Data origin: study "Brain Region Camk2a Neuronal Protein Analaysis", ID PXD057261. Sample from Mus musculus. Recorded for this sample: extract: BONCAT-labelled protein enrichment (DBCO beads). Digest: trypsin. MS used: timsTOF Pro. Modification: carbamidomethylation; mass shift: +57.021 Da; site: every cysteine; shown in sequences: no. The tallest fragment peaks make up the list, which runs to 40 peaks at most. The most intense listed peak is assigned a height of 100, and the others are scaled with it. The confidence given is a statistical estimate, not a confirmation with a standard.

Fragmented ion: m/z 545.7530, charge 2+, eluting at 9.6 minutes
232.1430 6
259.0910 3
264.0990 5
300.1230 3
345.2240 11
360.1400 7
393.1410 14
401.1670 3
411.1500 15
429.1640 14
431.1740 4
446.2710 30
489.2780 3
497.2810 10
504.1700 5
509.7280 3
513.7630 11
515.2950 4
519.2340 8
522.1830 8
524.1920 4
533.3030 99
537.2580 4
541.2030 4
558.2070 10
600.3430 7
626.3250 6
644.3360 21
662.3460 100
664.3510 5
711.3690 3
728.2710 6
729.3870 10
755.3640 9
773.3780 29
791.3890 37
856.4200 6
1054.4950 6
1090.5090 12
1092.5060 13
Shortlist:
1) [-17.0265]-QSTEESTIGR [0.99]
Molecular formula: C43H71N13O20 | Calculated mass: 1089.4938 Da | Error: -2.2 ppm | Intensity explained: 71% | Observed mass: 1089.491 Da | Order not fixed by the main ion series: Q1-T3, G9-R10
Interpreted peaks: 232.1430: y2 +GR, 345.2240: y3 +I, 446.2710: y4 +T, 533.3030: y5 +S, 662.3460: y6 +E, 791.3890: y7 +E, 300.1230: b3 +[-17.0265]-QST, 429.1640: b4 +E, 558.2070: b5 +E, 515.2950: y5-H2O, 644.3360: y6-H2O, 773.3780: y7-H2O, 411.1500: b4-H2O, 728.2710: b7-H2O, 401.1670: a4, 259.0910: int(EE), 360.1400: int(TEE)